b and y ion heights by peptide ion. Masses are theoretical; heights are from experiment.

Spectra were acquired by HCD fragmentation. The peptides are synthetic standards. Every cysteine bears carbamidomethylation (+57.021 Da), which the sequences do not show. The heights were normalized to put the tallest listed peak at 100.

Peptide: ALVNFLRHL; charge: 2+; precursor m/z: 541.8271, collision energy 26
> 132.10 <2> [y1]
> 185.13 <68> [b2]
> 269.16 <19> [y2]
> 284.20 <19> [b3]
> 343.21 <1> [y5^2]
> 398.24 <8> [b4]
> 400.23 <26> [y6^2]
> 407.75 <2> [b7^2]
> 425.26 <20> [y3]
> 449.77 <100> [y7^2]
> 476.28 <28> [b8^2]
> 506.31 <26> [y8^2]
> 538.35 <36> [y4]
> 545.31 <7> [b5]
> 658.39 <2> [b6]
> 685.41 <34> [y5]
> 799.46 <99> [y6]
> 814.49 <24> [b7]
> 898.53 <57> [y7]
> 951.55 <5> [b8]

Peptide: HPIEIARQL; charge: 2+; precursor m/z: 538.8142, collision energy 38
> 132.10 <2> [y1]
> 235.12 <69> [b2]
> 260.16 <4> [y2]
> 348.20 <2> [b3]
> 409.24 <14> [b7^2]
> 416.26 <6> [y3]
> 421.76 <1> [y7^2]
> 470.28 <14> [y8^2]
> 473.27 <55> [b8^2]
> 477.25 <3> [b4]
> 487.30 <23> [y4]
> 590.33 <2> [b5]
> 600.38 <38> [y5]
> 661.37 <2> [b6]
> 729.43 <100> [y6]
> 817.47 <1> [b7]
> 842.51 <57> [y7]
> 939.56 <90> [y8]

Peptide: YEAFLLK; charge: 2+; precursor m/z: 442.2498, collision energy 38
> 147.11 <69> [y1]
> 260.20 <100> [y2]
> 293.11 <42> [b2]
> 364.15 <22> [b3]
> 373.28 <41> [y3]
> 520.35 <22> [y4]
> 591.39 <42> [y5]
> 720.43 <23> [y6]

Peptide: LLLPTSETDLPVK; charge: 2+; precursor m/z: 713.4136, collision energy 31
> 147.11 <28> [y1]
> 227.18 <100> [b2]
> 246.18 <5> [y2]
> 340.26 <7> [b3]
> 343.23 <16> [y3]
> 456.32 <10> [y4]
> 543.79 <55> [y10^2]
> 600.33 <17> [y11^2]
> 656.87 <4> [y12^2]
> 672.39 <4> [y6]
> 801.44 <4> [y7]
> 888.47 <12> [y8]
> 989.51 <15> [y9]
> 1086.57 <48> [y10]
> 1199.65 <8> [y11]